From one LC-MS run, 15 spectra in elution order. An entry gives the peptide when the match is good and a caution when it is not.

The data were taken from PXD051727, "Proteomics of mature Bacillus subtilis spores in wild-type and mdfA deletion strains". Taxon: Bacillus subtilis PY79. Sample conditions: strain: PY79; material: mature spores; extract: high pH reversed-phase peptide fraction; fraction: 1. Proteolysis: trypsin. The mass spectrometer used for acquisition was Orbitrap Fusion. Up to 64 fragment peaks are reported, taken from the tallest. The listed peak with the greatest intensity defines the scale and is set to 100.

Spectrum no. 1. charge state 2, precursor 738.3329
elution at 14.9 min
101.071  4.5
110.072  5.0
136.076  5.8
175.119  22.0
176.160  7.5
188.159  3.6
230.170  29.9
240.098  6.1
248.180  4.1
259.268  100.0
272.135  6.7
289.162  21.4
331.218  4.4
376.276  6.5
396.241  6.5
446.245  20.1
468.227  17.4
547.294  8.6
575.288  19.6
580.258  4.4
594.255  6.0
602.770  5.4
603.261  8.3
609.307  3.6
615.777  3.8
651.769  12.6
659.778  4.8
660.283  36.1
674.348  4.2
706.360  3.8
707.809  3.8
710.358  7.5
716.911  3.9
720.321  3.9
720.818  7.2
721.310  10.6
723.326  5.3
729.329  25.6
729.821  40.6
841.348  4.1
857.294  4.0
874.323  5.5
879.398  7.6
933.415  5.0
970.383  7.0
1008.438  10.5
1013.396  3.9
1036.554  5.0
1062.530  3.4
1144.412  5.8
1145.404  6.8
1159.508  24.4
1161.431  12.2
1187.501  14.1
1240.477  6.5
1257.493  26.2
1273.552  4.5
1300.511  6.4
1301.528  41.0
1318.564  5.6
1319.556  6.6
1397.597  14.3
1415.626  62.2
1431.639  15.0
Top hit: (+229.16)-TDEYGGSPENR, carrying a sodium ion in place of a proton (+21.982 Da) at an undetermined site
Certainty: 90%
Other contenders: nothing close
Peak labels:
precursor-NH3++ 729.821
intact tag 230.170
precursor-H2O++ 729.329
a(9) 1159.508
y(1) 175.119
y(2) 289.162
b(2) 468.227
b(9) 1187.501
y(9) 1008.438
y(8) 879.398
y(2)-NH3 272.135
Y immonium 136.076
b(1) 331.218

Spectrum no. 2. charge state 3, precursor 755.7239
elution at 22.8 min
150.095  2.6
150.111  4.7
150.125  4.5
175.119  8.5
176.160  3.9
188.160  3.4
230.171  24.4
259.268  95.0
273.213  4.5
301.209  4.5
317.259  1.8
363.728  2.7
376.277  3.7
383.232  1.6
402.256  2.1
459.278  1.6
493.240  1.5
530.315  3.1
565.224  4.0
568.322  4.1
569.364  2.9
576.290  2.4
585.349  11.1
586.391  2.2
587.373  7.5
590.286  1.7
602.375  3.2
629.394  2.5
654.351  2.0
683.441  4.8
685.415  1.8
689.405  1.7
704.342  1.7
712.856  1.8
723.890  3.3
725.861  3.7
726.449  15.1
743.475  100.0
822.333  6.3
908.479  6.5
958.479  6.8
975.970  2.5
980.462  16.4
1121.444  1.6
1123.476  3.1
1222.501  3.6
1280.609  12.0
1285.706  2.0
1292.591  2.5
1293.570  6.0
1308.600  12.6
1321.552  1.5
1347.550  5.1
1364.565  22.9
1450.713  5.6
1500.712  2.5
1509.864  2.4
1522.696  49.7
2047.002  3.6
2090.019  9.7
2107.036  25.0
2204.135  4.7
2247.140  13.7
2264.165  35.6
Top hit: (+229.16)-ATGAGQQDQAEVDPNK(+229.16)R plus a sodium ion in place of a proton (+21.982 Da), site not determined
Certainty: 90%
Other contenders: nothing close
Peak labels:
y(4) 743.475
b(13) 1522.696
intact tag 230.171
b(8) 980.462
y(4)-NH3 726.449
b(11) 1308.600
a(11) 1280.609
y(1) 175.119
a(1) 273.213
b(1) 301.209
b(4) 530.315
internal PNK(+229.16) 569.364
y(4)-NH3++ 363.728
y(3)-NH3 629.394
b(2) 402.256
y(9) 1285.706
b(3) 459.278

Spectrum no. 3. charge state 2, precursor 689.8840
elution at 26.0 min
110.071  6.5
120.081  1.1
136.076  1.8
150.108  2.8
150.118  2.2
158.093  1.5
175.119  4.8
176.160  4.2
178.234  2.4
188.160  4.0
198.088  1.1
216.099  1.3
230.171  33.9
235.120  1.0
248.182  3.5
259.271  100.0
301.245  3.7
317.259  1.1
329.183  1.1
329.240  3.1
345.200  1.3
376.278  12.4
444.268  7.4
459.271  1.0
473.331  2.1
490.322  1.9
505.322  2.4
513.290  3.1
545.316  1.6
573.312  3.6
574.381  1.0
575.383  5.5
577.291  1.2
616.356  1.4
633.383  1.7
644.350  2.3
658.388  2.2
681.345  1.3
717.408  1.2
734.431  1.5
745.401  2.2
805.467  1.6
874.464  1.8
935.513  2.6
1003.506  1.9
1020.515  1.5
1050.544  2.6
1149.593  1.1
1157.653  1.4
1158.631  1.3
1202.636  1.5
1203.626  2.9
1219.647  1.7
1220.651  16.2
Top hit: (+229.16)-VDEATQEK(+229.16) selected as M+1
Certainty: 99%
Other contenders: nothing close
Peak labels:
intact tag 230.171
y(1) 376.278
b(2) 444.268
a(1) 301.245
b(3) 573.312
b(1) 329.240
y(2) 505.322
b(4) 644.350
b(5) 745.401
y(3) 633.383
a(3) 545.316
y(5) 805.467
y(4) 734.431
y(3)-NH3 616.356
y(4)-NH3 717.408

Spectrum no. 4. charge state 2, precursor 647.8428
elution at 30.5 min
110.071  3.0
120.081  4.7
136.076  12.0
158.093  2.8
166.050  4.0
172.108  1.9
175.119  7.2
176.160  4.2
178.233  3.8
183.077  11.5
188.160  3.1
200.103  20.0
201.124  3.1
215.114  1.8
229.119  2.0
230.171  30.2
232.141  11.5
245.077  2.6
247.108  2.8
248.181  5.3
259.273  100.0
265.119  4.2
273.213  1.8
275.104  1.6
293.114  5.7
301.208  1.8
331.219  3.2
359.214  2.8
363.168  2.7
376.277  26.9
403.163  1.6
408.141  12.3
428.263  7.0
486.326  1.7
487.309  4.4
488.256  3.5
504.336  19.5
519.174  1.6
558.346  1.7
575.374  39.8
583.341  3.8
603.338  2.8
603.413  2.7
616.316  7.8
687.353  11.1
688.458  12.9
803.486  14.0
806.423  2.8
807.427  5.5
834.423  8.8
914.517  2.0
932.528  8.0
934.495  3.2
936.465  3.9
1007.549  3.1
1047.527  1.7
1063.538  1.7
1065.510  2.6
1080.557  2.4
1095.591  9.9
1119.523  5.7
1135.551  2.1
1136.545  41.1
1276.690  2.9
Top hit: (+229.16)-EEQAFVEGR selected as M+1
Certainty: 80%
Other contenders: nothing close
Peak labels:
intact tag 230.171
y(2) 232.141
b(4) 687.353
b(5) 834.423
b(3) 616.316
y(1) 175.119
y(7) M+1 807.427
F immonium 120.081
b(2) 488.256
a(1) 331.219
b(1) 359.214
y(7) 806.423
y(1)-NH3 158.093
y(2)-NH3 215.114

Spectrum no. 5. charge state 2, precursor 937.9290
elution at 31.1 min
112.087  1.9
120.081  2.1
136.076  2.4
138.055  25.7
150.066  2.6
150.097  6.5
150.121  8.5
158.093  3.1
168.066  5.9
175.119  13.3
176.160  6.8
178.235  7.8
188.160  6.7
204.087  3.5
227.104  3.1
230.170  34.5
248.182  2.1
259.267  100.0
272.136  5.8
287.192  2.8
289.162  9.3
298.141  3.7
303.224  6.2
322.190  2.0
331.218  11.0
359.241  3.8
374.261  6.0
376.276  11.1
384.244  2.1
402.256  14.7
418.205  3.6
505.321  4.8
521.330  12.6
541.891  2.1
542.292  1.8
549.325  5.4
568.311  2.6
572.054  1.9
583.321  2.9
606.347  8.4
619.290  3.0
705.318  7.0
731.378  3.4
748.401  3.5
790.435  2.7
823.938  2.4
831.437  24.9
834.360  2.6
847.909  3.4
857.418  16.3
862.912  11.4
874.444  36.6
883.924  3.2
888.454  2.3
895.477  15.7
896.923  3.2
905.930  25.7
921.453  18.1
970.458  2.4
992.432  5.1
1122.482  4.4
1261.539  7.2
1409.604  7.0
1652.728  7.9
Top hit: (+229.16)-TAFGM(+15.99)ESAESAEENR selected as M+1
Certainty: 99%
Other contenders: nothing close
Peak labels:
intact tag 230.170
b(2) 402.256
y(1) 175.119
a(3) 521.330
b(1) 331.218
y(2) 289.162
b(4) 606.347
y(12)-CH4SO 1261.539
y(6) 705.318
a(1) 303.224
a(2) 374.261
y(2)-NH3 272.136
b(3) 549.325
y(9) 992.432
y(3) 418.205
y(1)-NH3 158.093
y(7) 834.360
F immonium 120.081
b(2)-H2O 384.244
R-NH3 immonium 112.087

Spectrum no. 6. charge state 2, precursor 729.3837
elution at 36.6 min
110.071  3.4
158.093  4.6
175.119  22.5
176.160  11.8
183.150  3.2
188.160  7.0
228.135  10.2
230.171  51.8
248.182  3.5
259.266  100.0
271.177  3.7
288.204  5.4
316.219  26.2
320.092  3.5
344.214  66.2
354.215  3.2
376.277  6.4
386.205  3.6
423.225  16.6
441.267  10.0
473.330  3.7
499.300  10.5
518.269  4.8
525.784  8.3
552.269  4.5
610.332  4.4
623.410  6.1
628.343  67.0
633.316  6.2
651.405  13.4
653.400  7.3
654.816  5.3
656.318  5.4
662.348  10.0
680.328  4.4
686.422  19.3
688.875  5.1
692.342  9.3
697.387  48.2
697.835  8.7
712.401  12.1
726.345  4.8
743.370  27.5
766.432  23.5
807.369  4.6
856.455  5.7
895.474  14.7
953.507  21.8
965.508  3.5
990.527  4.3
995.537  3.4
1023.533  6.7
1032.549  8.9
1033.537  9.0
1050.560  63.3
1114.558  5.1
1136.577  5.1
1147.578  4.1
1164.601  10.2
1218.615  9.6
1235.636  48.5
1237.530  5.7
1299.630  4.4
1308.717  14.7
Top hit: (+229.16)-NPPIN(+0.98)EQM(+15.99)LR
Certainty: 99%
Other contenders: nothing close
Peak labels:
y(5)-CH4SO 628.343
b(1) 344.214
y(9)-CH4SO 1050.560
intact tag 230.171
precursor-CH4SO++ 697.387
y(6)-CH4SO 743.370
a(1) 316.219
b(5) 766.432
y(1) 175.119
y(8)-CH4SO 953.507
internal PPIN(+0.98) 423.225
b(6) 895.474
b(4) 651.405
y(4)-CH4SO 499.300
b(2) 441.267
y(5) 692.342
b(7) 1023.533
a(4) 623.410
y(7)-CH4SO 856.455
y(2) 288.204
y(9) 1114.558
y(6) 807.369
y(1)-NH3 158.093
internal PPIN(+0.98)E 552.269
internal PPIN(+0.98)EQ 680.328
y(2)-NH3 271.177
a(7) 995.537

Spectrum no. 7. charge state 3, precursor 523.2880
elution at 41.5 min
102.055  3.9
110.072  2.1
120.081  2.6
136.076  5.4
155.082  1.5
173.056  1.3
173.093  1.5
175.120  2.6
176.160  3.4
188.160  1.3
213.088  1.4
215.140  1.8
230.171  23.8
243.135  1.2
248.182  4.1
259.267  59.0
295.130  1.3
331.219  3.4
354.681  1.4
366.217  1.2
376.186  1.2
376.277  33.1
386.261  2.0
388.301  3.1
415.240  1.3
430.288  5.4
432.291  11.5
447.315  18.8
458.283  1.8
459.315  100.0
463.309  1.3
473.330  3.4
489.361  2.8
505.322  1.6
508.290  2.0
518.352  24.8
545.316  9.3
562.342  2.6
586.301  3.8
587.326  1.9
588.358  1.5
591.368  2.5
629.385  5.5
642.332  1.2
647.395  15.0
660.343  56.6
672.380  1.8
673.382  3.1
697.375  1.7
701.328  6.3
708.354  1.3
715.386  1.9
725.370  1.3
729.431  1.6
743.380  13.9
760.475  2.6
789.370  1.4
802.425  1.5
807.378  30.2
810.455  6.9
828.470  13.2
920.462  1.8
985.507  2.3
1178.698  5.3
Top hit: (+229.16)-TVDDM(+15.99)IEAAK(+229.16) selected as M+1
Certainty: 99%
Other contenders: nothing close
Peak labels:
b(4) 660.343
y(1) 376.277
b(5) 807.378
y(3) 518.352
intact tag 230.171
y(2) 447.315
y(4) 647.395
b(5)-CH4SO 743.380
b(3) 545.316
y(4)-H2O 629.385
b(2) 430.288
E immonium 102.055
b(1) 331.219
y(5) 760.475
b(7)-CH4SO 985.507
b(6) 920.462
b(5)-H2O 789.370
b(4)-H2O 642.332

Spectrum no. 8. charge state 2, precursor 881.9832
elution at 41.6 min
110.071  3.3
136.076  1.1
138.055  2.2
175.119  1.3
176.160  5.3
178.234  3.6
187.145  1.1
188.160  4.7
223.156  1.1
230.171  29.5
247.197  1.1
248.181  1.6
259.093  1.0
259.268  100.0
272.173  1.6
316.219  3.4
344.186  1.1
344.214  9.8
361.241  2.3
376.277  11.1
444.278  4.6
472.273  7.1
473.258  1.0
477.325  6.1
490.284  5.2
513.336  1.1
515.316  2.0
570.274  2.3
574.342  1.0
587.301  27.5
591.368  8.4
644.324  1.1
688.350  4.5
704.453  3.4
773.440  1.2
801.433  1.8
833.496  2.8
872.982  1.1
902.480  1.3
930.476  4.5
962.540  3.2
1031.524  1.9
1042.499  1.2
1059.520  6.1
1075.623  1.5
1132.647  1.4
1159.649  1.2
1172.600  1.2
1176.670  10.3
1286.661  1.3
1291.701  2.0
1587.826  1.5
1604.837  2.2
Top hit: (+229.16)-NQN(+0.98)TIEEINTK(+229.16)
Certainty: 99%
Other contenders: nothing close
Peak labels:
intact tag 230.171
b(3) 587.301
y(1) 376.277
y(8) 1176.670
b(1) 344.214
y(3) 591.368
b(2) 472.273
y(2) 477.325
b(7) 1059.520
a(2) 444.278
b(6) 930.476
b(4) 688.350
a(1) 316.219
y(4) 704.453
y(6) 962.540
y(5) 833.496
b(3)-NH3 570.274
y(9) 1291.701
a(7) 1031.524
b(5) 801.433
y(7) 1075.623
a(6) 902.480
y(8)-NH3 1159.649
b(8) 1172.600
a(5) 773.440
b(7)-NH3 1042.499
precursor-H2O++ 872.982
internal TIE 344.186
internal EE 259.093
y(3)-NH3 574.342
y(6)-NH3++ 473.258

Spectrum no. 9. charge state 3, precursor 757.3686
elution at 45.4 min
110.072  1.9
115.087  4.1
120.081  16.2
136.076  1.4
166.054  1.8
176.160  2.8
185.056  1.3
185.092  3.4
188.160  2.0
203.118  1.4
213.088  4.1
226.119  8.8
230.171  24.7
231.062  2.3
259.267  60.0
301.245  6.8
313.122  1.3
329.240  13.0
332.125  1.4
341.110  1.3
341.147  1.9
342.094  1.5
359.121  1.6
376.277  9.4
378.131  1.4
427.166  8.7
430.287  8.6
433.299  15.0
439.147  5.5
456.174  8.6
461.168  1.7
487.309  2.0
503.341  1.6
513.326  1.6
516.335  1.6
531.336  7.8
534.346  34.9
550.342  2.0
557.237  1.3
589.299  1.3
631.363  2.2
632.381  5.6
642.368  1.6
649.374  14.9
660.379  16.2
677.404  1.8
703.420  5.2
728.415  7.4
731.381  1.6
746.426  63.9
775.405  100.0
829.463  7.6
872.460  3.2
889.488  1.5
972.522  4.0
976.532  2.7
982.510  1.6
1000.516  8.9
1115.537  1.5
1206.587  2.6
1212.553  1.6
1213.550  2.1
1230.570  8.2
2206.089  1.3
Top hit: (+229.16)-VTTEDPQN(+0.98)DFM(+15.99)PDTGK(+229.16)
Certainty: 98%
Other contenders: nothing close
Peak labels:
b(5) 775.405
y(5) 746.426
y(3) 534.346
intact tag 230.171
F immonium 120.081
b(4) 660.379
y(2) 433.299
y(4) 649.374
b(1) 329.240
y(1) 376.277
b(7) 1000.516
internal PQ 226.119
internal DPQN(+0.98) 456.174
b(2) 430.287
b(9) 1230.570
b(3) 531.336
y(6)-CH4SO 829.463
y(5)-H2O 728.415
a(1) 301.245
a(4) 632.381
internal DP 213.088
a(7) 972.522
internal DP-CO 185.092
b(6) 872.460
y(7)-CH4SO 976.532
y(9)-CH4SO 1206.587
internal N(+0.98)D 231.062
y(4)-H2O 631.363
b(9)-NH3 1213.550
internal DPQ 341.147
internal M(+15.99)PDT 461.168
b(9)-H2O 1212.553
b(7)-H2O 982.510
b(4)-H2O 642.368
y(3)-H2O 516.335
b(3)-H2O 513.326
a(3) 503.341
internal QN(+0.98)D 359.121
b(8) 1115.537
internal N(+0.98)DF 378.131

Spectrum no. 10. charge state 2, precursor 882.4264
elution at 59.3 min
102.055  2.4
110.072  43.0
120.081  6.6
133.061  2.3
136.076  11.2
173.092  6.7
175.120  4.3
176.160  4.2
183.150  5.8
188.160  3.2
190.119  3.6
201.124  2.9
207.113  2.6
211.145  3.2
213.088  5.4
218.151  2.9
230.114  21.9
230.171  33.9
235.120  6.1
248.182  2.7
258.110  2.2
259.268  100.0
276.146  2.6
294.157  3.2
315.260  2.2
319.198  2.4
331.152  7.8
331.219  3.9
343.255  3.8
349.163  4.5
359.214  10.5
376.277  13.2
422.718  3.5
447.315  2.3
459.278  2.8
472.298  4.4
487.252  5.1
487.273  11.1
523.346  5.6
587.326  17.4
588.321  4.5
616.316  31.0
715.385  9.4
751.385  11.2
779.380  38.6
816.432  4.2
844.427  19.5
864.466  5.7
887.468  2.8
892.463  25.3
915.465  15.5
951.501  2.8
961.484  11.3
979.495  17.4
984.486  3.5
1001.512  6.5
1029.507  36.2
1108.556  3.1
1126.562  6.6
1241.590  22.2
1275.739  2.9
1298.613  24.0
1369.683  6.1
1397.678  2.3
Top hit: (+229.16)-EQEYLSFDGVHPN
Certainty: 99%
Other contenders: nothing close
Peak labels:
H immonium 110.072
b(4) 779.380
intact tag 230.171
b(3) 616.316
b(5) 892.463
b(9) 1298.613
b(8) 1241.590
y(2) 230.114
b(6) 979.495
b(6)-H2O 961.484
a(4) 751.385
Y immonium 136.076
b(2) 487.273
b(1) 359.214
b(7) 1126.562
F immonium 120.081
internal HP 235.120
a(10) 1369.683
a(5) 864.466
y(2)-NH3 213.088
y(3)-H2O 349.163
a(3) 588.321
a(1) 331.219
internal GVH 294.157
b(7)-H2O 1108.556
internal LS 201.124
a(6) 951.501
a(2) 459.278
E immonium 102.055
b(10) 1397.678
y(1) 133.061
internal QE 258.110

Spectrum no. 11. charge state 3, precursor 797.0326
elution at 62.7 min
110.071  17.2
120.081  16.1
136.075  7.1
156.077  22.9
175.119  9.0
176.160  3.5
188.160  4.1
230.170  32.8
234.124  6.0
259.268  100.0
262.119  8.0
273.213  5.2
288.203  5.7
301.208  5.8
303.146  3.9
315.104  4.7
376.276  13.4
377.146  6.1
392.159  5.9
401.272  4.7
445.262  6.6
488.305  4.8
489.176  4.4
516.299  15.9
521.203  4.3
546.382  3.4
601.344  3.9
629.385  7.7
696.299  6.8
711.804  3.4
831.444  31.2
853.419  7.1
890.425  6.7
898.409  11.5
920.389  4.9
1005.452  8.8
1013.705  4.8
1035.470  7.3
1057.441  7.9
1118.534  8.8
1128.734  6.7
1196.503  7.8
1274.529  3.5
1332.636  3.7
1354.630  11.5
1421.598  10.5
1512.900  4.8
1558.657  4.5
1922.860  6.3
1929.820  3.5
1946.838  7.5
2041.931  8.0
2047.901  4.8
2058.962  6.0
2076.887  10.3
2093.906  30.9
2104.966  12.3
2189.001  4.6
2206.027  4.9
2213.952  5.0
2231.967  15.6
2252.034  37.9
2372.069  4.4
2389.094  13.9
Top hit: (+229.16)-AGSALSDISEGDNREEGFFH plus a sodium ion in place of a proton (+21.982 Da), site not determined
Certainty: 40%
Other contenders: nothing close
Peak labels:
intact tag 230.170
b(7) 831.444
y(1) 156.077
H immonium 110.071
F immonium 120.081
b(4) 516.299
precursor 2389.094
y(8) 1057.441
b(5) 629.385
b(18)-NH3++ 1035.470
b(3) 445.262
b(17)-NH3 1922.860
b(1) 301.208
a(1) 273.213
a(4) 488.305
y(13) 1558.657
y(2) 303.146

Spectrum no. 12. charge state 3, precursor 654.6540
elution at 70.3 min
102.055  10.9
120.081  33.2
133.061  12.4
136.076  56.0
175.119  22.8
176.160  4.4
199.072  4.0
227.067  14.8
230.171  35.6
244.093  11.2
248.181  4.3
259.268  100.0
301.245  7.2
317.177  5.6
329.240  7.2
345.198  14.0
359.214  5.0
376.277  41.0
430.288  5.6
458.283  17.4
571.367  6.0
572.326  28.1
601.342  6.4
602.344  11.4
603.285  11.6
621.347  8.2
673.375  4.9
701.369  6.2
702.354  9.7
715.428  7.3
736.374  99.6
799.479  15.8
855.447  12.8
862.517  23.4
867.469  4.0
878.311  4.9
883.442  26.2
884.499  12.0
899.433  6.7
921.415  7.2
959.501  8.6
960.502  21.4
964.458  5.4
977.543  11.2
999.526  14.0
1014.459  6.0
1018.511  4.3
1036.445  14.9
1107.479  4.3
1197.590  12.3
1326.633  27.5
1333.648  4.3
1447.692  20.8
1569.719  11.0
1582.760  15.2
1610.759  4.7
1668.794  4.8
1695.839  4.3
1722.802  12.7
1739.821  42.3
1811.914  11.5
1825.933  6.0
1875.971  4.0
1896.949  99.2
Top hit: (+229.16)-VAGDEM(+15.99)DDAIINYIR + a sodium ion in place of a proton (+21.982 Da) (site open)
Certainty: 40%
Other contenders: nothing close
Peak labels:
Y immonium 136.076
intact tag 230.171
b(4) 572.326
y(11)-CH4SO 1326.633
y(7) 862.517
y(1) 175.119
b(12)-CH4SO 1447.692
b(8)-CH4SO 1036.445
y(8) 999.526
y(10)-CH4SO 1197.590
y(14)-CH4SO 1569.719
E immonium 102.055
b(1) 329.240
a(1) 301.245
b(7)-CH4SO 899.433
b(5) 701.369
a(5) 673.375
b(13)-CH4SO 1610.759
b(9)-CH4SO 1107.479
b(11)-CH4SO 1333.648

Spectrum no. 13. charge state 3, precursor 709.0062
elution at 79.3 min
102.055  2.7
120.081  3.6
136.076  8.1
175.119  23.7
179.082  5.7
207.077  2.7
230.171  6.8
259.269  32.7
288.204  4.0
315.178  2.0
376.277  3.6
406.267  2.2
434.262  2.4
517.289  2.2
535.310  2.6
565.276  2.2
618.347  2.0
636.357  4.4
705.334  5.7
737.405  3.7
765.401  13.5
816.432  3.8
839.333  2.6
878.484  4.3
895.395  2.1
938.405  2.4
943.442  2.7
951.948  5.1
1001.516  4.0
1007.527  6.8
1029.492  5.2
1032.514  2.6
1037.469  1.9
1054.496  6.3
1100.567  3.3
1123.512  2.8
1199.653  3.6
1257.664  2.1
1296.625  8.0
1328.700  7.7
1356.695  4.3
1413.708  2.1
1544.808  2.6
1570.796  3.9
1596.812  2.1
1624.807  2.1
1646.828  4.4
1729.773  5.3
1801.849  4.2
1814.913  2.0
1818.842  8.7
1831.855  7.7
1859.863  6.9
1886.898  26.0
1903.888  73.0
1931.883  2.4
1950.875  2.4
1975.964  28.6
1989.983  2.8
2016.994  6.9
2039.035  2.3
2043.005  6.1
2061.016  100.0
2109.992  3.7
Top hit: (+229.16)-GFTTELEVVEGM(+15.99)QFDR with a sodium ion in place of a proton (+21.982 Da); the site is not settled
Certainty: 90%
Other contenders: nothing close
Peak labels:
b(15)-CH4SO 1886.898
y(1) 175.119
b(5) 765.401
b(14)-NH3 1818.842
y(11)-CH4SO 1296.625
a(10) 1328.700
intact tag 230.171
b(7) 1007.527
y(9)-CH4SO 1054.496
y(6)-CH4SO 705.334
b(4) 636.357
b(6) 878.484
b(10) 1356.695
a(5) 737.405
F immonium 120.081
E immonium 102.055
b(3) 535.310
b(2) 434.262
a(2) 406.267
y(4) 565.276
b(11) 1413.708
b(13)-CH4SO 1624.807
b(4)-H2O 618.347

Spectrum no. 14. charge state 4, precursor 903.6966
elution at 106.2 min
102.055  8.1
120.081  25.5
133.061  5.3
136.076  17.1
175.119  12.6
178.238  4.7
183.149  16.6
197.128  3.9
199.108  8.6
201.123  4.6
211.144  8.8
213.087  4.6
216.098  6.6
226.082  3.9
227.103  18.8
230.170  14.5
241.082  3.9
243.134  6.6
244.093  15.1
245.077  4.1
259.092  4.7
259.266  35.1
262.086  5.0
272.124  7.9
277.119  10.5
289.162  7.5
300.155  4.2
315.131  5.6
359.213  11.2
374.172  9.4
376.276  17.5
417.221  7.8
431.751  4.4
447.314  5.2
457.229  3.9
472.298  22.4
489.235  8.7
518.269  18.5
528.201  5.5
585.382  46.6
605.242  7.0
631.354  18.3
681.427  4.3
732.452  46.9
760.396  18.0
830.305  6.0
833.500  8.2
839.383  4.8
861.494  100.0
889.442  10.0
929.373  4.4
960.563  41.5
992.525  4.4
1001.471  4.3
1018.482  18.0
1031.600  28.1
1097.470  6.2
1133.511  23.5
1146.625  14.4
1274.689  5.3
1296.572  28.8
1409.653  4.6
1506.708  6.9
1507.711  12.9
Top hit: (+229.16)-ELLFEVAN(+0.98)QLENTPEFPLYDEEELTQNR selected as M+1
Certainty: 85%
Other contenders: nothing close
Peak labels:
b(5) 861.494
b(4) 732.452
b(3) 585.382
b(6) 960.563
y(10) 1296.572
b(7) 1031.600
F immonium 120.081
y(9) 1133.511
b(2) 472.298
internal PE 227.103
y(4) 518.269
y(5) 631.354
y(6) 760.396
y(8) 1018.482
Y immonium 136.076
internal PL-CO 183.149
internal N(+0.98)Q 244.093
intact tag 230.170
b(8) 1146.625
y(12) M+1 1507.711
y(1) 175.119
b(1) 359.213
internal FE 277.119
y(7) 889.442
internal PEF 374.172
internal PL 211.144
internal PLYD 489.235
internal TP 199.108
a(5) 833.500
E immonium 102.055
y(3) 417.221
y(2) 289.162
y(12) 1506.708
internal NT 216.098
internal LE 243.134
internal AN(+0.98)Q 315.131
b(9) 1274.689
internal EE 259.092
y(11) 1409.653
internal EVA 300.155
internal DE 245.077
internal EE-H2O 241.082

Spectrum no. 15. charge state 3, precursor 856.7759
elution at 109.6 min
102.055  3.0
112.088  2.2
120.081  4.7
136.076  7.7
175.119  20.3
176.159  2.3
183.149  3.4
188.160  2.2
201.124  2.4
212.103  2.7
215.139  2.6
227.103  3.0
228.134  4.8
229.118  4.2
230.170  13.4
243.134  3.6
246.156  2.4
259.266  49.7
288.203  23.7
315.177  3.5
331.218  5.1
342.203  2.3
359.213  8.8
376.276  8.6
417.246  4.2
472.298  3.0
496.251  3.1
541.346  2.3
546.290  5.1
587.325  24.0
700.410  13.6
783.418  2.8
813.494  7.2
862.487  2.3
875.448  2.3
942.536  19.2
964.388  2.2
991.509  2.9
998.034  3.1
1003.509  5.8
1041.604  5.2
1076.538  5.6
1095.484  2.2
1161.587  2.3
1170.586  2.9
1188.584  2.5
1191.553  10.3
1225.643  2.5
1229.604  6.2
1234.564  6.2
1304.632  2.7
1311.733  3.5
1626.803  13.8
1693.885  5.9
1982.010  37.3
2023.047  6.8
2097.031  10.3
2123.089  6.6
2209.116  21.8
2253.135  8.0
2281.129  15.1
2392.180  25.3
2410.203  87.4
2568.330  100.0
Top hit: not identified